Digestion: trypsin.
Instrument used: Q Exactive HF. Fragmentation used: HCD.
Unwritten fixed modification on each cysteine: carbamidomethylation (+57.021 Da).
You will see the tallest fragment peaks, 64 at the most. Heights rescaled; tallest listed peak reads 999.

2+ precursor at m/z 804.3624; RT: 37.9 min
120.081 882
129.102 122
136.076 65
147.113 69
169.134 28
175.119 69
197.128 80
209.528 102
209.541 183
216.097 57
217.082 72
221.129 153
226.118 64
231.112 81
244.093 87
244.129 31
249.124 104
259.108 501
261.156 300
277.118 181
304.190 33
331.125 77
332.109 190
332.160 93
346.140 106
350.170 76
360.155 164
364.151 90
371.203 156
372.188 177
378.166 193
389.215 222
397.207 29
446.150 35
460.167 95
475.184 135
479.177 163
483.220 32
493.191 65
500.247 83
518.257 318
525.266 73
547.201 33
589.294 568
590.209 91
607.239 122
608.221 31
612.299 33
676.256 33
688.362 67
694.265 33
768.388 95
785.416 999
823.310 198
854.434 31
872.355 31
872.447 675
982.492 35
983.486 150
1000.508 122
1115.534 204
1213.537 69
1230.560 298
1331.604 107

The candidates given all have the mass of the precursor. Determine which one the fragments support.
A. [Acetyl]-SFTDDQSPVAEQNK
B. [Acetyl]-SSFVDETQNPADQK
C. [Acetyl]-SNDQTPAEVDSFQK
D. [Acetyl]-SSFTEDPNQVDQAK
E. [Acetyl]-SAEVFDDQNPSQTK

Which one? A, [Acetyl]-SFTDDQSPVAEQNK.

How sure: 0.99
What each peak is:
785.416 y7
120.081 immonium F
872.447 y8
589.294 y5
259.108 b2-H2O
518.257 y4
261.156 y2
1230.560 y11
389.215 y3
1115.534 y10
823.310 b7
378.166 b3
332.109 internal TDD
277.118 b2
372.188 y3-NH3
360.155 b3-H2O
479.177 internal FTDD
371.203 y3-H2O
983.486 y9-NH3
475.184 b4-H2O
1000.508 y9
129.102 y1-H2O
1331.604 y12
346.140 internal FTD-H2O
249.124 a2
768.388 y7-NH3
460.167 internal TDDQ
590.209 b5-H2O
364.151 internal FTD
244.093 internal DQ
500.247 y4-H2O
197.128 internal PV
331.125 internal DQS
350.170 a3
525.266 internal PVAEQ
217.082 internal TD
1213.537 y11-NH3
147.113 y1
688.362 y6
493.191 b4
216.097 internal QS
982.492 y9-H2O
446.150 internal DDQS
608.221 b5
854.434 y8-H2O
244.129 y2-NH3
397.207 internal PVAE
169.134 internal PV-CO